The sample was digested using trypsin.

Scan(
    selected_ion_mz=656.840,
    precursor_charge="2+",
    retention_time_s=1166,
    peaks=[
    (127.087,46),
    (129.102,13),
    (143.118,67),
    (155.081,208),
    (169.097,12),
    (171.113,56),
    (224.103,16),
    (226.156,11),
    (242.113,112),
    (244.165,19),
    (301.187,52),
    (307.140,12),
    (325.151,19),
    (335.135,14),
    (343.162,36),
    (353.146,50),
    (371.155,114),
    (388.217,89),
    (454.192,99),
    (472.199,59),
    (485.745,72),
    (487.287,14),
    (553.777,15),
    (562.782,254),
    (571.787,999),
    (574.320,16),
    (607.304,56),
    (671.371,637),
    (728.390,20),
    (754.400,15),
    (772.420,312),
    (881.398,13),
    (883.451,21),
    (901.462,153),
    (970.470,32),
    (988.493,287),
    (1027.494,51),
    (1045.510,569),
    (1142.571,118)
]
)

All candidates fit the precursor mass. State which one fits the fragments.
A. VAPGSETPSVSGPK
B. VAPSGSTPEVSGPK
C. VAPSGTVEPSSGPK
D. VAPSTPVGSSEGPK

(A)
A count of matched b and y ions gives 14 for A, 10 for B, 9 for C and 8 for D.

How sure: 99%
Assigned peaks:
127.09: internal PG-CO
129.10: y1-H2O
143.12: a2
155.08: internal PG
169.10: internal AP
171.11: b2
224.10: internal PGS-H2O
226.16: y2-H2O
242.11: internal PGS
244.17: y2
301.19: y3
371.16: internal PGSE
388.22: y4
472.20: internal PGSET
485.75: y10-H2O 2+
487.29: y5
562.78: y12-H2O 2+
571.79: y12 2+
574.32: y6
607.30: y13 2+
671.37: y7
772.42: y8
883.45: y9-H2O
901.46: y9
988.49: y10
1027.49: y11-H2O
1045.51: y11
1142.57: y12